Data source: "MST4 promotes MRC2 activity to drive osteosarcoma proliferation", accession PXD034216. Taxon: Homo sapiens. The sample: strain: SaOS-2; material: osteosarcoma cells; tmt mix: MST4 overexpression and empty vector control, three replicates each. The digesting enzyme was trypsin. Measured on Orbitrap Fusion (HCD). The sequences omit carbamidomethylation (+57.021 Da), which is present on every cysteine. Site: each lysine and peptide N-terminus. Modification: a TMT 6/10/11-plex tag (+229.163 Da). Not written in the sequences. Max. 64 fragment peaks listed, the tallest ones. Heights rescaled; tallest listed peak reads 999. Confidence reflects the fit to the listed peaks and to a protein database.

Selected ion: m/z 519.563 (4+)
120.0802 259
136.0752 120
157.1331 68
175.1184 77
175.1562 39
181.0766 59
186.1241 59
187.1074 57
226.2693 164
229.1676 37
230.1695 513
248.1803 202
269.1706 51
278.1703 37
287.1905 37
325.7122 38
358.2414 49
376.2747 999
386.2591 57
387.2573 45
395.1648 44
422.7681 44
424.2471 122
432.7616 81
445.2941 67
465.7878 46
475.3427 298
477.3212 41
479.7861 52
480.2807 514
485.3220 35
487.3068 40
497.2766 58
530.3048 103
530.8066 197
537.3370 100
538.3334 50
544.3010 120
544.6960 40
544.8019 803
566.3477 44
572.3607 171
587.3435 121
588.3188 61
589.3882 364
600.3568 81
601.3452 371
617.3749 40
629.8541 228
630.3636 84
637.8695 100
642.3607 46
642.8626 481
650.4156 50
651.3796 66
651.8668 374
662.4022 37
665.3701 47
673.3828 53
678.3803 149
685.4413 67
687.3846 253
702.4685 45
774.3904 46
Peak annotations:
m/z 376.27: y1+
m/z 475.34: y2+
m/z 589.39: y3+
m/z 702.47: y4+
m/z 387.26: y5++
m/z 422.77: b3++
m/z 480.28: b4++
m/z 544.80: b5++
m/z 601.35: b6++
m/z 651.87: b7++
m/z 687.38: b8++
m/z 572.36: y3-NH3+
m/z 685.44: y4-NH3+
m/z 485.32: y7-H2O++
m/z 642.86: b7-H2O++
m/z 678.38: b8-H2O++
m/z 487.31: int KE
m/z 230.17: whole tag
Leading candidate: QKEDELTALNVK (near certain, 99%)
Modified residues: only the fixed ones | Formula: C83[13C]12H162N19[15N]3O28 | Calculated monoisotopic mass: 2074.2243 Da | Intensity explained: 60% | Species: Homo sapiens | Precursor neutral mass: 2074.223 Da | Residues the ladder does not order: Q1-E3